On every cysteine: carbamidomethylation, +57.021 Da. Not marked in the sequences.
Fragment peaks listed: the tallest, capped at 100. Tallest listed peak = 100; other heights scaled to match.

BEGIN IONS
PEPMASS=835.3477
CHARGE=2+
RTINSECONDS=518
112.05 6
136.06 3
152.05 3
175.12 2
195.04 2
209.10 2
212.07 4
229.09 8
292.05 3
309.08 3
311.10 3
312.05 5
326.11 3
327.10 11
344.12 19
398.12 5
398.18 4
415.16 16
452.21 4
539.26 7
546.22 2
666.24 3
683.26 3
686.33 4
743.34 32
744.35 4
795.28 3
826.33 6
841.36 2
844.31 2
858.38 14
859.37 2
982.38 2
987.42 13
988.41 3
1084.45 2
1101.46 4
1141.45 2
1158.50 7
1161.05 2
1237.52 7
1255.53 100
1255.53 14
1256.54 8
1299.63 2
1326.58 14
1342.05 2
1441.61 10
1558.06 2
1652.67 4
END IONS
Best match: NNDAPGNENGFSGGYR as its M+1 isotope
Chance of being right: 90%
Not ruled out: none
Modifications: none; Molecular formula: C68H97N23O27; Share of listed intensity explained: 36%; Cleavages seen: 9 of 15; Neutral mass: 1668.681 Da (M+1 peak)
Explained peaks: y(7) = 743.34 | b(3) = 344.12 | b(4) = 415.16 | b(3)-NH3 = 327.10 | b(2) = 229.09 | y(5) = 539.26 | y(12)-NH3 = 1237.52 | b(4)-NH3 = 398.12 | y(4) = 452.21 | b(2)-NH3 = 212.07 | y(6) = 686.33 | y(7) M+1 = 744.35 | imm Y = 136.06 | b(3)-H2O = 326.11 | b(7)-NH3 = 666.24 | b(7) = 683.26 | b(8)-NH3 = 795.28 | y(1) = 175.12

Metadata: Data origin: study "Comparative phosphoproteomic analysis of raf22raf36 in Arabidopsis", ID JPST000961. The sample material stems from Arabidopsis thaliana. Phosphopeptide-enriched protein digests from Arabidopsis plants analysed by LC-MS/MS on a TripleTOF 5600. Protein digestion was performed with trypsin. Which instrument? TripleTOF 5600. Low-resolution MS/MS; allow 0.5 m/z on fragment masses.